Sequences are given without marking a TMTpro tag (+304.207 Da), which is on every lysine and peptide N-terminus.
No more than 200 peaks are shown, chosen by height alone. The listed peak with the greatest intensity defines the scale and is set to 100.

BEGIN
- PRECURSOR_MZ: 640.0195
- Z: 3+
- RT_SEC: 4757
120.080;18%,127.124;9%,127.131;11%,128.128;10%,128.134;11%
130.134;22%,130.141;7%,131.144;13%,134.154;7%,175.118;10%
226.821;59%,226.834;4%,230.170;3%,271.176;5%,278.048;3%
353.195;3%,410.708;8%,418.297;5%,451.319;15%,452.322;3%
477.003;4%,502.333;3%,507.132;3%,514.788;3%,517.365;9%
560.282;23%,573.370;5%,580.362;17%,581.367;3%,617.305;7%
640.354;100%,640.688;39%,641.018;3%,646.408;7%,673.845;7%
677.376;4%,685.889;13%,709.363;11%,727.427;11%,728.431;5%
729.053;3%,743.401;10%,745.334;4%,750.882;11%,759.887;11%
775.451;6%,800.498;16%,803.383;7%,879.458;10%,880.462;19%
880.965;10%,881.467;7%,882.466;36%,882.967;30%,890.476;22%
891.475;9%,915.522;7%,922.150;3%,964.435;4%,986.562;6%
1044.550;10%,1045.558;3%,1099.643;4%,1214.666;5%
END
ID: LVEEDPGFFEK
ID confidence: 0.99
PTMs: only the fixed ones
Chemical formula: C77[13C]14H138N14[15N]4O26
Calculated monoisotopic mass: 1917.0381 Da
Matched intensity: 33%
Bond coverage: 9 of 10
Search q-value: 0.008
Specificity: one end was not made by the enzyme
Stretches of unproven order: P6-G7
What each peak is: y1 (451.319); y2 (580.362); y3 (727.427); y6 2+ (514.788); y10 2+ (750.882); b1 (418.297); b2 (517.365); b3 (646.408); b4 (775.451); b5 (890.476); b7 (1044.550); imm F (120.080); reporter ion (127.124); reporter ion (127.131); reporter ion (128.128); reporter ion (128.134); reporter ion (130.134); reporter ion (130.141); reporter ion (131.144); reporter ion (134.154); y1 13C (452.322); y2 13C (581.367); y3 13C (728.431); b5 13C (891.475); b7 13C (1045.558)

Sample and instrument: Digestion enzyme: trypsin. Mass spectrometer used: Orbitrap Fusion Lumos.